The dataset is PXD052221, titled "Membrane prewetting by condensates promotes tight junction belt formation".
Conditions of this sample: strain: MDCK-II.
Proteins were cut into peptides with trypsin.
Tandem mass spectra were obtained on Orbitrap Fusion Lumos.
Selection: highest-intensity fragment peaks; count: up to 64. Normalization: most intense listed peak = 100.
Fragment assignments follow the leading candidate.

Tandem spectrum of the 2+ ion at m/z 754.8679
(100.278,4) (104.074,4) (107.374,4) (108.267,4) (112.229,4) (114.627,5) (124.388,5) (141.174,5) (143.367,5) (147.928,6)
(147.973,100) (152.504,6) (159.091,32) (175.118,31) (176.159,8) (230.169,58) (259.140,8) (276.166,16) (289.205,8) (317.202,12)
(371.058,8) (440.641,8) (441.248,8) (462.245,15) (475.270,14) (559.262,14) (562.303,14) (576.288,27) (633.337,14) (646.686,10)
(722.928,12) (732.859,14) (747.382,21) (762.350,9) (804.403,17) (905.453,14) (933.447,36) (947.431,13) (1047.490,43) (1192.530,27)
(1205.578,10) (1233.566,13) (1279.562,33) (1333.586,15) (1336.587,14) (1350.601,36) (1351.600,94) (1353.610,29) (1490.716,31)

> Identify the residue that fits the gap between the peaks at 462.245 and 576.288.
The match is asparagine (N): gap 114.043, residue mass 114.043.

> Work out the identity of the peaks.
y1 175.118 | y2 276.166 | y3 462.245 | y4 576.288 | y6 762.350 | y8 947.431 | y11 1192.530 | b1 317.202 | b3 475.270 | b4 562.303 | b5 633.337 | b6 747.382 | b7 804.403 | b8 933.447 | b9 1047.490 | b10 1233.566 | y2-NH3 259.140 | y4-NH3 559.262 | a1 289.205 | a8 905.453 | a10 1205.578 | imm W 159.091 | intact tag 230.169

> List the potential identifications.
(+229.16)-SGTSANGENWTR
Estimated confidence: 99%